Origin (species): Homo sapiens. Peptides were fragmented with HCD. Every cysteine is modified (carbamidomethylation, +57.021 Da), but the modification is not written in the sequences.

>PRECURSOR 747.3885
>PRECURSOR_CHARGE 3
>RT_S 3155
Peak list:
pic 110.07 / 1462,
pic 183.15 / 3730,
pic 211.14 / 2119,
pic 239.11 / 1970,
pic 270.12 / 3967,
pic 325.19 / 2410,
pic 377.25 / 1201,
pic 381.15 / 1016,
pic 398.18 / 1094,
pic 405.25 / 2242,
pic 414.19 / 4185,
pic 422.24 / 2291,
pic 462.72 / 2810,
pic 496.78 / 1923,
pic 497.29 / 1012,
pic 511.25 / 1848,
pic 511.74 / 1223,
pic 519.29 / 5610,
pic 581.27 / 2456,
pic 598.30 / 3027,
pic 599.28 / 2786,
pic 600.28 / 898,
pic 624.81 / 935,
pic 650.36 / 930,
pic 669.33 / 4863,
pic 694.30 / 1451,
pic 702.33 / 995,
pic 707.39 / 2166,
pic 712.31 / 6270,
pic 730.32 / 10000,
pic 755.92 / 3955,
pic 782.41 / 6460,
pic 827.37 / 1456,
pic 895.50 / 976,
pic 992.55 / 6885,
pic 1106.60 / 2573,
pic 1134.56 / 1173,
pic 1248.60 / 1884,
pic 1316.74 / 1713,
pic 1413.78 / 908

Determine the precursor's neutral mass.
2239.144 Da, from (m/z − 1.00728) × 3.

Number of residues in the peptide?
Residues: 21.

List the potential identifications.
{"THSTATMPPPINPILASLQHN": "very high"}

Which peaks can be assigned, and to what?
730.32 = b7, 992.55 = y9, 782.41 = y7, 712.31 = b7-H2O, 519.29 = PPPIN internal, 669.33 = y6, 414.19 = b8²⁺, 270.12 = y2, 755.92 = y14²⁺, 183.15 = PI-CO internal, 598.30 = y5, 462.72 = b9²⁺, 599.28 = b6, 1106.60 = y10, 581.27 = b6-H2O, 325.19 = PIN internal, 422.24 = PPIN internal, 405.25 = PPPI internal, 707.39 = y13²⁺, 211.14 = PI internal, 239.11 = b2, 496.78 = y9²⁺, 1248.60 = b12, 1316.74 = y12, 110.07 = imm. H, 827.37 = b8, 1134.56 = b11, 398.18 = y3, 381.15 = y3-NH3, 702.33 = a7, 895.50 = y8, 624.81 = b12²⁺, 650.36 = y12-NH3²⁺, 1413.78 = y13